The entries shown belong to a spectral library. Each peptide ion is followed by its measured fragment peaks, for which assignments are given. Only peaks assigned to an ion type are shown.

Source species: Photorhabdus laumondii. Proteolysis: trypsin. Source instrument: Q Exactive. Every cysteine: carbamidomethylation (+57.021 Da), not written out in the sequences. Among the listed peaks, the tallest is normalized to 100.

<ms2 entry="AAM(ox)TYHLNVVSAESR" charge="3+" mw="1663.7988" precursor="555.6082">
<mz>1111.592 1017.484 974.528 953.483 918.415 861.442 854.421 804.372 761.870 753.359 752.867 747.402 729.871 691.287 688.352 679.846 679.345 648.332 549.265 532.237 462.230 459.711 450.707 402.178 391.196 301.130 290.117 262.151 251.150 249.091 245.125 228.135 187.108 175.119 159.077 158.092 143.082 136.076 131.082 115.087</mz>
<intensity>6 15 14 3 18 23 2 4 17 4 3 9 9 4 7 3 3 40 100 3 15 9 3 6 9 3 5 27 6 3 4 3 3 11 3 4 21 5 3 28</intensity>
<ann>"y10" "b9" "y9" "b9-CH4SO" "b8" "y8" "b8-CH4SO" "b7" "y13 2+" "y13-NH3 2+" "y13-H2O 2+" "y7" "y13-CH4SO 2+" "b6" "y12 2+" "y12-NH3 2+" "y12-H2O 2+" "y6" "y5" "y5-NH3" "y4" "b8 2+" "b8-H2O 2+" "internal TYH" "y3" "internal YH" "b3" "y2" "internal HL" "internal M(ox)T" "y2-NH3" "internal LN" "internal VS" "y1" "internal SA" "y1-NH3" "b2" "Imm-Y" "internal SA-CO" "a2"</ann>
</ms2>
Assignment confidence: 99%